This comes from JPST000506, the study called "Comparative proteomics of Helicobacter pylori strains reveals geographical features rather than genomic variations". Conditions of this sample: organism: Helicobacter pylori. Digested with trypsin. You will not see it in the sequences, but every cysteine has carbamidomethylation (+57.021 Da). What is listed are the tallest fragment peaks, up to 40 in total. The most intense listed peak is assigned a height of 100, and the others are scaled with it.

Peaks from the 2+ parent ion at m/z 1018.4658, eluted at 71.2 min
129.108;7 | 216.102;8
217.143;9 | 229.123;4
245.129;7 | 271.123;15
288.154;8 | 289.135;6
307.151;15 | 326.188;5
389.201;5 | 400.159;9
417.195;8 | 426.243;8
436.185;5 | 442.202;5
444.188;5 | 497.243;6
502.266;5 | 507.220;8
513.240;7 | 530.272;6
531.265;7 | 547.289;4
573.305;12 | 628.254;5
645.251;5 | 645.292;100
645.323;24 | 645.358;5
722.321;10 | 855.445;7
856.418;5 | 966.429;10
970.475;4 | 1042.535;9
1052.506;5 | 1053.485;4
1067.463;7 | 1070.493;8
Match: MRELDPLNTPFSQAECK
ID confidence: 99%
Modified residues: only the fixed ones
Elemental formula: C86H138N24O29S2
Error: -16.3 ppm
Measured neutral mass: 2034.917 Da
Stretches of unproven order: M1-R2, P6-L7, P10-F11, S12-Q13, C16-K17
Peak assignments:
129.108;7 ? | 216.102;8 ?
217.143;9 ? | 229.123;4 ?
245.129;7 int PF | 271.123;15 b2-NH3
288.154;8 b2 | 289.135;6 y2-H2O
307.151;15 y2 | 326.188;5 ?
389.201;5 a3 | 400.159;9 b3-NH3
417.195;8 b3 | 426.243;8 ?
436.185;5 y3 | 442.202;5 ?
444.188;5 ? | 497.243;6 ?
502.266;5 ? | 507.220;8 y4
513.240;7 b4-NH3 | 530.272;6 b4
531.265;7 ? | 547.289;4 ?
573.305;12 ? | 628.254;5 b5-NH3
645.251;5 ? | 645.292;100 b5
645.323;24 ? | 645.358;5 ?
722.321;10 y6 | 855.445;7 b7
856.418;5 b15-H2O²⁺ | 966.429;10 y8
970.475;4 ? | 1042.535;9 a9
1052.506;5 b9-H2O | 1053.485;4 b9-NH3
1067.463;7 y9 | 1070.493;8 b9